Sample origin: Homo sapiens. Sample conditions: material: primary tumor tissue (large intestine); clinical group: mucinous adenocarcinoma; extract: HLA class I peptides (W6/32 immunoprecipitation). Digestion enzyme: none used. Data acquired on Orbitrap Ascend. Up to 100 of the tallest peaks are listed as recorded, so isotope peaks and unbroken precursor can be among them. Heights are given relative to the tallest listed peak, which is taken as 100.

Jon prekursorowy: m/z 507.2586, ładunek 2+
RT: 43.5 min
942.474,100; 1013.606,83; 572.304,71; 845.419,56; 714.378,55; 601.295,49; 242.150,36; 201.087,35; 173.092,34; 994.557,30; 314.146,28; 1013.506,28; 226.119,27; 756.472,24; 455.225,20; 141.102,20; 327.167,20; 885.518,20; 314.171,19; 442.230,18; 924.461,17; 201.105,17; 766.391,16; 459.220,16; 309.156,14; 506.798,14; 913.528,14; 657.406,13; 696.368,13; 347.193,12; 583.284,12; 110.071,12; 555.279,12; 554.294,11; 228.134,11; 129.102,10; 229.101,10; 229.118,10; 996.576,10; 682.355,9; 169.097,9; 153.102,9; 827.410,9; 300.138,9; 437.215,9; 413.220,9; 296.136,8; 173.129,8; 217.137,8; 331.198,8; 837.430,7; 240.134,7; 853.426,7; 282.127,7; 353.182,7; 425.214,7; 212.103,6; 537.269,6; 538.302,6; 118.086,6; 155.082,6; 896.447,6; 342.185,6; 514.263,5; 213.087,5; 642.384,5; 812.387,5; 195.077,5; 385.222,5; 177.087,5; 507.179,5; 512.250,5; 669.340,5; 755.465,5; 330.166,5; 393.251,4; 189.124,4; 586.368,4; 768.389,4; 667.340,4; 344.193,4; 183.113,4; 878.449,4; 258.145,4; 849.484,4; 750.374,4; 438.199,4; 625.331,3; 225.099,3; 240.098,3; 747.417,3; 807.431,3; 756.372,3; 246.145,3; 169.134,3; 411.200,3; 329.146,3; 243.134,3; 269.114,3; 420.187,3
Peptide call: APMLSTVHSA (0.99)
Modifications: none; Chemical formula: C43H72N12O14S; Theoretical neutral mass: 1012.5012 Da; Error: +1.5 ppm; Matched intensity: 31%; Bond coverage: 8 of 9; Protein: Bcl-2-associated transcription factor 1 (BCLAF1, Q9NYF8); Residues: 245-254; Taxon: Homo sapiens; Observed mass: 1012.503 Da
Peak assignments: y9+ (942.474); y8+ (845.419); y7+ (714.378); y3+ (314.146); parent+ (1013.506); a2+ (141.102); b9+ (924.461); y7-H2O+ (696.368); immonium H (110.071); b7-H2O+ (682.355); b2+ (169.097); y8-H2O+ (827.410); b3+ (300.138); b4+ (413.220); y3-H2O+ (296.136); b8+ (837.430); b3-H2O+ (282.127); int(STVH) (425.214); int(PML) (342.185); y5+ (514.263); y2+ (177.087)
Probable second peptide in the scan: AEIQPQTQV (2+, m/z 507.27): y1+ (118.086); b2+ (201.087); y2+ (246.145); b3+ (314.171); y3+ (347.193); b4+ (442.230); y5+ (572.304); b6+ (667.340); b7+ (768.389); b8+ (896.447)